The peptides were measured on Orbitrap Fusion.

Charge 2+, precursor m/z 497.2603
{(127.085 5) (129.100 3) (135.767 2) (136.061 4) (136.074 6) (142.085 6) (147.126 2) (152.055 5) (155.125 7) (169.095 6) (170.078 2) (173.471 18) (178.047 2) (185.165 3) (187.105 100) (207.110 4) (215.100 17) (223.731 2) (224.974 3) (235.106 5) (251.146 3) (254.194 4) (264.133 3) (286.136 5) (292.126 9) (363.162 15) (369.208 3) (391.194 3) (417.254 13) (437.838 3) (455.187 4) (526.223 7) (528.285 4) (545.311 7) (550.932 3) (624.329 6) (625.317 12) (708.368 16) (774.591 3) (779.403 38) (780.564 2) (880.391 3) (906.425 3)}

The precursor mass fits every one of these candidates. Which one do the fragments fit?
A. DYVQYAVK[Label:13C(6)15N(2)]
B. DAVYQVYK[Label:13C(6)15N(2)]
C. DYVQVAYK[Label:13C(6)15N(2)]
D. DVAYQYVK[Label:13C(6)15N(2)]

D, sequence DVAYQYVK[Label:13C(6)15N(2)].

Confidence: 99%
Annotation: {"187.105": "a2", "779.403": "y6", "215.100": "b2", "708.368": "y5", "363.162": "internal AYQ", "417.254": "y3", "292.126": "internal YQ", "155.125": "y1", "545.311": "y4", "526.223": "internal AYQY", "136.074": "Y immonium", "286.136": "b3", "235.106": "internal AY", "455.187": "internal YQY", "207.110": "internal AY-CO", "528.285": "y4-NH3", "254.194": "y2", "391.194": "internal QYV", "264.133": "internal YQ-CO"}